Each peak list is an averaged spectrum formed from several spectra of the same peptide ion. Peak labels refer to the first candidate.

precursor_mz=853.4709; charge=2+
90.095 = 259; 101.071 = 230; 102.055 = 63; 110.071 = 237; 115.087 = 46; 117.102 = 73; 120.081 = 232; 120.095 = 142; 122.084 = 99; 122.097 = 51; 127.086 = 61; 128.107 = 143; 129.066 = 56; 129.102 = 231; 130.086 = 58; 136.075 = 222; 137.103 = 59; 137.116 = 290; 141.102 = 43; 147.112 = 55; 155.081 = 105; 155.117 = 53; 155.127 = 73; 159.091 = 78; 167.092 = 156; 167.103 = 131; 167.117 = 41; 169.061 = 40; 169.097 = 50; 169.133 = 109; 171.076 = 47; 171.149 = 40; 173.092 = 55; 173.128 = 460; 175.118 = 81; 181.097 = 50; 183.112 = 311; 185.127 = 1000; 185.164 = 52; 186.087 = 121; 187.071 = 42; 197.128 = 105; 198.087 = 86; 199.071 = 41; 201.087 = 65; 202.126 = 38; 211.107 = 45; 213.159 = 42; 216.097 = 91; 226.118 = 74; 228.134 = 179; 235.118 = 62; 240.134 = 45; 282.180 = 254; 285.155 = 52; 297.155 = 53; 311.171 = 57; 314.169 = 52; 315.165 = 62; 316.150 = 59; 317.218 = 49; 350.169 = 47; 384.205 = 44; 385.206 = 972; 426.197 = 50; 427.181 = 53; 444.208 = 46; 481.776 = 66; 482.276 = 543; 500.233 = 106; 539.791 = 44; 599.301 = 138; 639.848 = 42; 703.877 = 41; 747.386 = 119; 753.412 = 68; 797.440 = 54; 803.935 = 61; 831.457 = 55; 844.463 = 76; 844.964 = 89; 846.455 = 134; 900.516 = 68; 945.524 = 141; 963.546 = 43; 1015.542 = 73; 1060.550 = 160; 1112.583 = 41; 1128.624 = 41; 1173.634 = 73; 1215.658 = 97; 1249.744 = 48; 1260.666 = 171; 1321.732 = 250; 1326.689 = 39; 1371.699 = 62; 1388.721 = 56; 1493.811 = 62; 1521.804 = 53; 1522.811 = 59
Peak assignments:
y1 +R[+10.0083]: 185.127
y2 +E: 314.169
y3 +A: 385.206
y4 +D: 500.233
y5 +V: 599.301
y8 +VVR[+10.0083]: 963.546
y8(2+): 482.276
y9(2+) +D: 539.791
y11(2+) +SL: 639.848
y12(2+) +Q: 703.877
y13(2+) +V: 753.412
y14(2+) +T: 803.935
b12: 1321.732
b14 +AE: 1521.804
y1-18: 167.117
b2-18: 183.112
b3-18: 282.180
a2: 173.128
a14: 1493.811
precursor-18(2+): 844.463
precursor-17(2+): 844.964
internal-AE-28: 173.092
internal-DA: 187.071
internal-QS-18: 198.087
internal-AE: 201.087
internal-QS: 216.097
internal-VQ: 228.134
internal-VQS-18: 297.155
internal-VQS: 315.165
internal-SLD: 316.150
internal-QSLD: 444.208
imm(Q): 101.071
imm(E): 102.055
b14 M+1: 1522.811
Top candidate: VTVQSLDVVR[+10.0083]VDAER[+10.0083] (very high, 99%)
Modifications: a heavy SILAC label on R10 and a heavy SILAC label on R15
Calculated monoisotopic mass: 1704.9273 Da
Matched intensity: 50%
Protein: Large ribosomal subunit protein uL3 (rplC, P60438)

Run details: Species of origin: Escherichia coli. Fragment ions were generated by HCD.